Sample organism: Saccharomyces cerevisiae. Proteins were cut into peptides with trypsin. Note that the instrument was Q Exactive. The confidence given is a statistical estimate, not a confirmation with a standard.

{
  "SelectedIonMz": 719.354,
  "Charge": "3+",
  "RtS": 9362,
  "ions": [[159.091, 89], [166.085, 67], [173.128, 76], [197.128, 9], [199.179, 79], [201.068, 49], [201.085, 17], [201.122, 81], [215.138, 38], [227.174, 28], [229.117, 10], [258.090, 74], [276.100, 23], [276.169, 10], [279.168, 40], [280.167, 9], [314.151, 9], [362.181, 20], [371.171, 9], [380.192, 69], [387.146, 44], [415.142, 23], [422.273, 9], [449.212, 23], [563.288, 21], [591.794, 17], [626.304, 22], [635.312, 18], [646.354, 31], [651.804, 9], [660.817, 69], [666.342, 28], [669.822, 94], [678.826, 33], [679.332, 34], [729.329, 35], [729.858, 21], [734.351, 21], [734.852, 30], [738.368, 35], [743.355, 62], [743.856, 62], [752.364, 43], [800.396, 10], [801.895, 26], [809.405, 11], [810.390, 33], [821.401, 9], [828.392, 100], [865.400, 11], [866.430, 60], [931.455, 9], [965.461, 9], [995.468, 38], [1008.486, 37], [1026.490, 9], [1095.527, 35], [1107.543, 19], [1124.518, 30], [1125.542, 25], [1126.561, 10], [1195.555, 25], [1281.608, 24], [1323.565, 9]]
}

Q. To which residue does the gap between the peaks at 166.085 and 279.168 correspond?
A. A residue mass of 113.084, that of leucine or isoleucine (L/I), matches the observed gap of 113.083.

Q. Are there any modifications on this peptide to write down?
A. No modifications to list.

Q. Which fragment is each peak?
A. {"y_1 +F": 166.085, "y_2 +L": 279.168, "y_7": 800.396, "b_3 +ELH": 380.192, "b_6 +PDH": 729.329, "b_7 +V": 828.392, "b_9 +PT": 1026.490, "b_10++ +V": 563.288, "b_11++ +G": 591.794, "b_12++ +S": 635.312, "b_13++ +S": 678.826, "b_14++ +F": 752.364, "b_15++ +V": 801.895, "b_3-H2O": 362.181, "b_7-H2O": 810.390, "b_9-H2O": 1008.486, "b_10-H2O": 1107.543, "b_12-H2O++": 626.304, "b_13-H2O++": 669.822, "b_14-H2O++": 743.355, "b_16-H2O++": 821.401, "a_2": 215.138, "internal GMS-H2O": 258.090, "internal GMS": 276.100, "internal PDHV": 449.212, "b_13++ isotope": 679.332, "b_14-H2O++ isotope": 743.856}

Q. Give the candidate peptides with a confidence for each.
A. ELHPDHVPTVGSSFVGMSLF
ID confidence: 99%

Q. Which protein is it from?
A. Squalene epoxidase ERG1 (ERG1, P32476), residues 218 to 237.

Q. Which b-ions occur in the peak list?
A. b3, b6, b7, b9, b10, b11, b12, b13, b14 and b15.

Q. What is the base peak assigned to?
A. The ion observed at m/z 828.392 is b_7. It represents the first 7 residues (ELHPDHV), charge 1+.